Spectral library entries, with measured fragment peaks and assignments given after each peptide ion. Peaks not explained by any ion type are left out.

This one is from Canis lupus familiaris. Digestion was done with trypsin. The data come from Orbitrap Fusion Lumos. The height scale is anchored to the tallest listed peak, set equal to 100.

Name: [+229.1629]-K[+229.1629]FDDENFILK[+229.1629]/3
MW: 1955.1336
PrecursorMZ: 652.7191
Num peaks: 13
120.081 14 immonium F
230.170 92 cleaved tag
376.276 71 y1
489.360 100 y2
547.300 28 b5++
602.445 38 y3
677.855 56 b7++
734.400 19 b8++
749.511 22 y4
849.524 70 b3
863.557 14 y5
964.551 86 b4
1207.636 85 b6
Certainty: 99%

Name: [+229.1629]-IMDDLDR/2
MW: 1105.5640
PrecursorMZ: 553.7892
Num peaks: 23
112.087 7 immonium R-NH3
158.092 11 y1-NH3
175.119 100 y1
229.118 4 int(DL)
230.170 61 cleaved tag
273.119 16 y2-NH3
290.146 5 y2
315.259 15 a1
343.254 19 b1
344.145 4 int(DDL)
362.102 7 int(MDD)
403.230 53 y3
474.296 13 b2
501.231 4 y4-NH3
518.257 31 y4
544.785 9 precursor-H2O++
589.322 43 b3
616.259 6 y5-NH3
633.285 6 y5
704.349 98 b4
764.325 19 y6
817.435 12 b5
932.459 35 b6
Certainty: 90%
Competing matches: [+229.1629]-LMDDLDR - 10%